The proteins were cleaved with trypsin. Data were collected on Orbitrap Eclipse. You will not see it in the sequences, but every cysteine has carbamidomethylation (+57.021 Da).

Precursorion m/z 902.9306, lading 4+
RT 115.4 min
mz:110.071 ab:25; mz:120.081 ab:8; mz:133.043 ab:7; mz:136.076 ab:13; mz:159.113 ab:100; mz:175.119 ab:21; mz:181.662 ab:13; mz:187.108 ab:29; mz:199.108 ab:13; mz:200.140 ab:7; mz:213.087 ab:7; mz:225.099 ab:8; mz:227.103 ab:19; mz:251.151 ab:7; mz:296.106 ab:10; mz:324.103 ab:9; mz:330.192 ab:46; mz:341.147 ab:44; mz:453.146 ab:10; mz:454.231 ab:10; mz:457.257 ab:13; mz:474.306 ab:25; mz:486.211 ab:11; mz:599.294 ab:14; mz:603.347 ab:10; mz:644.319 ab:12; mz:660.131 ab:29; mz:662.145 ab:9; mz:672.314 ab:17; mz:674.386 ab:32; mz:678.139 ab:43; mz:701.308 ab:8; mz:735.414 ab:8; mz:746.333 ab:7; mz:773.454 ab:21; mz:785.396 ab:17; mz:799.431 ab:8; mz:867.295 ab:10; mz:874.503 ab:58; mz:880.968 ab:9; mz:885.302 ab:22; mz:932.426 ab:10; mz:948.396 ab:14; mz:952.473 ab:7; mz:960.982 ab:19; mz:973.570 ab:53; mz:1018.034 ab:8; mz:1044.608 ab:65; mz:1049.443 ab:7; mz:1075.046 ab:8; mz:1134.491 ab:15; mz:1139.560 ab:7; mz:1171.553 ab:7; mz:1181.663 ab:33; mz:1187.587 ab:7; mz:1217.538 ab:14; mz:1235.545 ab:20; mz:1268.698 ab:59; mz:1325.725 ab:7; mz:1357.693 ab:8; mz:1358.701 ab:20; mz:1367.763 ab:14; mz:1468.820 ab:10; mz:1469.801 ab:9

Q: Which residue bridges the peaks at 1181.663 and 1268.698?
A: The spacing of 87.035 matches serine (S), whose residue mass is 87.032.

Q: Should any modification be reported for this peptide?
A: Reportable modification: yes; oxidation on M8.

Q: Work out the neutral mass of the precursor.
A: The expression (m/z − 1.00728) × 4 evaluates to 3607.693 Da.

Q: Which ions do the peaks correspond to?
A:
- 175.119: y1 +R
- 474.306: y4 +SVI
- 603.347: y5 +E
- 674.386: y6 +A
- 773.454: y7 +V
- 874.503: y8 +T
- 973.570: y9 +V
- 1044.608: y10 +A
- 1181.663: y11 +H
- 1268.698: y12 +S
- 1367.763: y13 +V
- 1468.820: y14 +T
- 799.431: y15^2+ +E
- 880.968: y16^2+ +Y
- 960.982: y17^2+ +C
- 1187.587: y21^2+
- 187.108: b2 +SV
- 672.314: b6
- 785.396: b7 +L
- 932.426: b8 +M[Oxidation]
- 1134.491: b10 +SD
- 1235.545: b11 +T
- 952.473: y17-NH3^2+
- 1217.538: b11-H2O
- 159.113: a2
- 644.319: a6
- 199.108: internal-TP
- 225.099: internal-SH
- 227.103: internal-PE
- 251.151: internal-HL
- 296.106: internal-CY-CO
- 324.103: internal-CY
- 341.147: internal-PEN
- 453.146: internal-CYE
- 454.231: internal-PENL
- 486.211: internal-ANYH
- 110.071: H immonium
- 133.043: C(cam) immonium
- 136.076: Y immonium

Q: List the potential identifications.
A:
* SVANYHLM[Oxidation]SDTPENLCYETVSHAVTVAESVIR, high

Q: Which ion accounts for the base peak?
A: The signal at m/z 159.113 is annotated a2: the first 2 residues (SV), charge 1+, minus CO.

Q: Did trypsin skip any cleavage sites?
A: Zero.